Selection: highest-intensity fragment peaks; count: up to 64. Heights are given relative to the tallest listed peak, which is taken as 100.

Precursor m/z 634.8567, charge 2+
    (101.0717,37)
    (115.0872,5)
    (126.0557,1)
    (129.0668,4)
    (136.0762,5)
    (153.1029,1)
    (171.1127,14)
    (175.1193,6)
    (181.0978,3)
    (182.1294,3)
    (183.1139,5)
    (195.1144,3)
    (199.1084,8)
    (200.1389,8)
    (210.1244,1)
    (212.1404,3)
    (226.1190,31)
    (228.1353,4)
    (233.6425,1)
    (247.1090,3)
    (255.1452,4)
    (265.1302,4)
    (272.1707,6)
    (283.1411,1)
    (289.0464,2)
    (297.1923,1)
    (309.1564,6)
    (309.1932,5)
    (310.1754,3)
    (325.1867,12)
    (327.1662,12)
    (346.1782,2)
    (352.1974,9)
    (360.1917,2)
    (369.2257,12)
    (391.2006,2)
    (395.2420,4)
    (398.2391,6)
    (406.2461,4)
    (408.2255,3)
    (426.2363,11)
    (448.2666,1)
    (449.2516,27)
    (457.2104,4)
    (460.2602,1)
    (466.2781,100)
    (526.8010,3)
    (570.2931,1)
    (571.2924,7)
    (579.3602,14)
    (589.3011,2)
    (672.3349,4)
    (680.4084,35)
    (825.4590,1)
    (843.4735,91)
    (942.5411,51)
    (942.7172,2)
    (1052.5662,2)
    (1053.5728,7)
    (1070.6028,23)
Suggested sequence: TPQVYTIPPPR (very high)
Modifications: none
Error: +5.0 ppm
Intensity explained: 90%
Backbone bonds with an ion: 9 of 10
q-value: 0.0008
Precursor neutral mass: 1267.699 Da
Residues whose order the peaks leave open: T1-P2
Identified fragments:
    (101.0717,37) imm. Q
    (115.0872,5) none
    (126.0557,1) none
    (129.0668,4) none
    (136.0762,5) imm. Y
    (153.1029,1) none
    (171.1127,14) a2
    (175.1193,6) y1
    (181.0978,3) b2-18
    (182.1294,3) none
    (183.1139,5) none
    (195.1144,3) internal PP
    (199.1084,8) b2
    (200.1389,8) internal QV-28
    (210.1244,1) none
    (212.1404,3) none
    (226.1190,31) internal PQ
    (228.1353,4) internal QV
    (233.6425,1) none
    (247.1090,3) none
    (255.1452,4) y2-17
    (265.1302,4) none
    (272.1707,6) y2
    (283.1411,1) none
    (289.0464,2) none
    (297.1923,1) none
    (309.1564,6) b3-18
    (309.1932,5) none
    (310.1754,3) none
    (325.1867,12) internal PQV
    (327.1662,12) b3
    (346.1782,2) none
    (352.1974,9) y3-17
    (360.1917,2) none
    (369.2257,12) y3
    (391.2006,2) internal QVY
    (395.2420,4) none
    (398.2391,6) a4
    (406.2461,4) none
    (408.2255,3) b4-18
    (426.2363,11) b4
    (448.2666,1) y4-18
    (449.2516,27) y4-17
    (457.2104,4) none
    (460.2602,1) none
    (466.2781,100) y4
    (526.8010,3) y9-18^2
    (570.2931,1) none
    (571.2924,7) b5-18
    (579.3602,14) y5
    (589.3011,2) b5
    (672.3349,4) b6-18
    (680.4084,35) y6
    (825.4590,1) y7-18
    (843.4735,91) y7
    (942.5411,51) y8
    (942.7172,2) none
    (1052.5662,2) none
    (1053.5728,7) y9-17
    (1070.6028,23) y9

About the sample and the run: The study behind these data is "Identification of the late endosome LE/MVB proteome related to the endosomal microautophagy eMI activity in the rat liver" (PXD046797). Sample from Rattus norvegicus. Experimental condition: material: liver subcellular fraction; extract: co-immunoprecipitation. The digest was prepared with trypsin.